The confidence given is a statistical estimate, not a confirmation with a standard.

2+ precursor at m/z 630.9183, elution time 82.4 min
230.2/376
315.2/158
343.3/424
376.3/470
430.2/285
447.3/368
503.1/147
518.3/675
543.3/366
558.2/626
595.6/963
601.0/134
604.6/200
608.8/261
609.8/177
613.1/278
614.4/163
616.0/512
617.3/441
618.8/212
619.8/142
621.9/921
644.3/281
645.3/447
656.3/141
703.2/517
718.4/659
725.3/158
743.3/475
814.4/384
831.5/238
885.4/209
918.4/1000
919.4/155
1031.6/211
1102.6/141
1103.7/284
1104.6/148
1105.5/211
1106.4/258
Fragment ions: 315.2: a1+; 343.3: b1+; 376.3: y1+; 430.2: b2+; 447.3: y2+; 518.3: y3+; 543.3: b3+; 621.9: prec-H2O++; 644.3: b4+; 718.4: y5+; 725.3: b5-H2O+; 743.3: b5+; 814.4: b6+; 831.5: y6+; 885.4: b7+; 918.4: y7+; 919.4: y7+ 13C
What it could be:
1) [TMT6plex]-ISLTVAAK[TMT6plex], 99%
Monoisotopic mass: 1259.8219 Da | Error: +0.1 ppm | Backbone bonds with an ion: 7 of 7 | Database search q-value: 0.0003 | Protein's organism: Mus musculus | Measured neutral mass: 1259.822 Da | Order not shown by the fragments: none

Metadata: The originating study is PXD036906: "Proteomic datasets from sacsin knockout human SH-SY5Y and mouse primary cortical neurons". The biological source of the sample is Mus musculus. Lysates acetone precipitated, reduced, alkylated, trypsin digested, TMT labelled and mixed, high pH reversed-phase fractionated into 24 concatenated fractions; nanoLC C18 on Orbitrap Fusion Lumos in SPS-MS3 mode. Digestion was done with trypsin. MS2 fragmentation method: CID. Fragment tolerance: 0.5 m/z.